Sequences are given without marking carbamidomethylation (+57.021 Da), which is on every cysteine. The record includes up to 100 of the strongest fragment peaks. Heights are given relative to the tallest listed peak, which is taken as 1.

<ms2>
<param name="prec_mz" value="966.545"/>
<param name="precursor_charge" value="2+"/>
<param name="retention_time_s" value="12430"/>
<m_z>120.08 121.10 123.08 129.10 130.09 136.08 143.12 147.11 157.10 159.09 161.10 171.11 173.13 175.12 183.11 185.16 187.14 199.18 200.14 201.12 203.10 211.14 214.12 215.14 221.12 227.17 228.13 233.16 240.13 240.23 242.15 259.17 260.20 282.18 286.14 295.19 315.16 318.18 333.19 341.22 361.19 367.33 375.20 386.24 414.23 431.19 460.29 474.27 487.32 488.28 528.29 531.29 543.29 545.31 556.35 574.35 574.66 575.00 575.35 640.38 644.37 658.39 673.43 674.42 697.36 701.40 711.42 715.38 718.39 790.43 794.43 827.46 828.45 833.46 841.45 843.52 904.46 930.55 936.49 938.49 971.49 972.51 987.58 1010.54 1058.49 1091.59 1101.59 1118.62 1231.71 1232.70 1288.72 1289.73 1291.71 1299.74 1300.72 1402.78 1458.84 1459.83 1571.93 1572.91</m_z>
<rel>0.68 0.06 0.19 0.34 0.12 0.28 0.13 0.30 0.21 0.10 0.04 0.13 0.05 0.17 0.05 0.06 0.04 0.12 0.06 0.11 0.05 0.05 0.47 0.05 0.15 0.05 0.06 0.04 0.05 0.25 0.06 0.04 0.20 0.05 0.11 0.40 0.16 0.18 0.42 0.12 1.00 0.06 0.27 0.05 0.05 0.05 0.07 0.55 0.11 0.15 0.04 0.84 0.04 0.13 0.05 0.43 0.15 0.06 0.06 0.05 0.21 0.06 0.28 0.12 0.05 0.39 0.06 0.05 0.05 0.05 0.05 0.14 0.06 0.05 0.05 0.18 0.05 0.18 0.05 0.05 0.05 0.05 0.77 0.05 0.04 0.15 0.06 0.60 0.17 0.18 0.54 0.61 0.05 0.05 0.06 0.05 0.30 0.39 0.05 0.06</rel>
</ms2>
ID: [+43.0058]-IGFLGLGLMGSGIVSNLLK
Conf.: 0.99
Could also be: none in contention
Modifications: carbamylation on the N-terminus; Chemical formula: C88H150N22O24S; Monoisotopic mass: 1931.0914 Da; Cleavages seen: 16 of 18; Species: Homo sapiens; Observed mass: 1931.075 Da; Stretches of unproven order: G12-I13, N16-L17
Peaks accounted for: 147.11 (y(1)); 260.20 (y(2)); 487.32 (y(4)); 574.35 (y(5)); 673.43 (y(6)); 843.52 (y(8)); 930.55 (y(9)); 987.58 (y(10)); 1118.62 (y(11)); 1231.71 (y(12)); 1288.72 (y(13)); 1458.84 (y(15)); 157.10 (b(1)); 214.12 (b(2)); 361.19 (b(3)); 474.27 (b(4)); 531.29 (b(5)); 644.37 (b(6)); 701.40 (b(7)); 130.09 (y(1)-NH3); 556.35 (y(5)-H2O); 1101.59 (y(11)-NH3); 129.10 (a(1)); 333.19 (a(3)); 143.12 (internal LG-CO); 171.11 (internal LG); 199.18 (internal LL-CO); 200.14 (internal NL-CO); 227.17 (internal LL); 228.13 (internal NL); 315.16 (internal SNL); 318.18 (internal GFL); 341.22 (internal NLL); 375.20 (internal GFLG); 414.23 (internal IVSN); 120.08 (immonium F); 1232.70 (y(12) iso1); 1289.73 (y(13) iso1); 1459.83 (y(15) iso1)

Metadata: The sample is from Homo sapiens. Recorded for this sample: run type: fraction series; strain: HEK293; material: cells; dose: 1 mg peptide; fraction: 04. Proteins were cut into peptides with trypsin. Precursor fragmentation: HCD.